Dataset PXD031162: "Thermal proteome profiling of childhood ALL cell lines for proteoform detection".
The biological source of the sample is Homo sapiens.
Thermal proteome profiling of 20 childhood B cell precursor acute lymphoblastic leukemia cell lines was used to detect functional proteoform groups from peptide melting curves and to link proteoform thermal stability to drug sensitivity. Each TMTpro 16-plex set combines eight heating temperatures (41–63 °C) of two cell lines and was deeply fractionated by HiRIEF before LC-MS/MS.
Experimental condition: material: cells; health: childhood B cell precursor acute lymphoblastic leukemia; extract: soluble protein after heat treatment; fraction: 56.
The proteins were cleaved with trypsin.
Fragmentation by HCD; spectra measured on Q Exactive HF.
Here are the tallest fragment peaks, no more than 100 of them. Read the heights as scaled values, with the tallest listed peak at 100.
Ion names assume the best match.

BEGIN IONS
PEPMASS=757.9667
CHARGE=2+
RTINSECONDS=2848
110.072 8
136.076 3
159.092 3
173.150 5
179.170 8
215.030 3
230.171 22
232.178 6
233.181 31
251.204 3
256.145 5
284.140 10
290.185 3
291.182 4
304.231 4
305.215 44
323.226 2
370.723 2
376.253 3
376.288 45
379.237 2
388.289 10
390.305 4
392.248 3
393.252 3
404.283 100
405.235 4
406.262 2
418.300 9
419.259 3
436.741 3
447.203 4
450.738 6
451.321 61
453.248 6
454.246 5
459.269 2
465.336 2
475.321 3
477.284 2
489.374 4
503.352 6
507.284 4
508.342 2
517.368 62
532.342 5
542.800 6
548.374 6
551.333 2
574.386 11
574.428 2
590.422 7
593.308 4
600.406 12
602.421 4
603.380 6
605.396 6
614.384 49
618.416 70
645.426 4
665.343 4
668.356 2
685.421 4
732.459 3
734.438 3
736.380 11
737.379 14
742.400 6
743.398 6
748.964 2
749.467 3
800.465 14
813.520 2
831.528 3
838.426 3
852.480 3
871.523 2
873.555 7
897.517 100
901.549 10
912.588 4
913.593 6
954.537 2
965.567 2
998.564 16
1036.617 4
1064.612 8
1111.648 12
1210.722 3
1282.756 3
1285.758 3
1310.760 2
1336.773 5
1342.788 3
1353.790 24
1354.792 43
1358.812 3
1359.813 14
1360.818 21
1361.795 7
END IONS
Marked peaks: 451.321 (y(1) +K(tmtpro)), 614.384 (y(2) +Y), 800.465 (y(3) +W), 897.517 (y(4) +P), 998.564 (y(5) +T), 1111.648 (y(6) +L), 404.283 (b(1) +(tmtpro)-V), 517.368 (b(2) +L), 618.416 (b(3) +T), 901.549 (b(5) +PW), 1064.612 (b(6) +Y), 600.406 (b(3)-18), 376.288 (a(1)), 489.374 (a(2)), 590.422 (a(3)), 873.555 (a(5)), 1036.617 (a(6)), 748.964 (precursor-18^2+), 256.145 (int PW-28), 284.140 (int PW), 447.203 (int PWY), 136.076 (imm. Y), 159.092 (imm. W), 305.215 (whole tag), 749.467 (precursor-18^2+ iso1)
Sequence: (tmtpro)-VLTPWYK(tmtpro) [0.99]
Modified residues: a TMTpro tag on the N-terminus and a TMTpro tag on K7; Formula: C62[13C]14H117N11[15N]4O16; Precursor error: +2.3 ppm; Protein: Nuclear cap-binding protein subunit 1 (NCBP1, Q09161); Residues: 735-741; Taxon: Homo sapiens; Peptide ends: one end was not made by the enzyme